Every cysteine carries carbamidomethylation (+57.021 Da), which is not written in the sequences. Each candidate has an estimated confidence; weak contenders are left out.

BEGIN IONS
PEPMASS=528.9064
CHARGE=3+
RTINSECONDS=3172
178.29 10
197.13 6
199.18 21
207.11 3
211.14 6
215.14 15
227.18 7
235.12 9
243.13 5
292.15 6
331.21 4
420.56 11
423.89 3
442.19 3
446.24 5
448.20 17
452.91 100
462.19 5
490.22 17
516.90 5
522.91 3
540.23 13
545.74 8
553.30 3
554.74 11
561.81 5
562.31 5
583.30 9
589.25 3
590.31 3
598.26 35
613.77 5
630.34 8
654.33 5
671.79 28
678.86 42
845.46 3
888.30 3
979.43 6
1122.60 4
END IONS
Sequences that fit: {"EIFSEN(deam)GFHSASMK": "more likely than not, 70%"}
Identified fragments: y9 = 979.43, y9++ = 490.22, y10++ = 554.74, y11++ = 598.26, y12++ = 671.79, y12+++ = 448.20, b2 = 243.13, y10-H2O++ = 545.74, y11-H2O++ = 589.25, a2 = 215.14, precursor-H2O+++ = 522.91

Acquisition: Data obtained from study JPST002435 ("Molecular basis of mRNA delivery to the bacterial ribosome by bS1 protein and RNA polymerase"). Sample organism: Escherichia coli. Sample details: fraction: peptide SEC fraction 11. Proteins were cut into peptides with trypsin. The mass spectrometer used was Orbitrap Fusion Lumos, with HCD as the fragmentation method.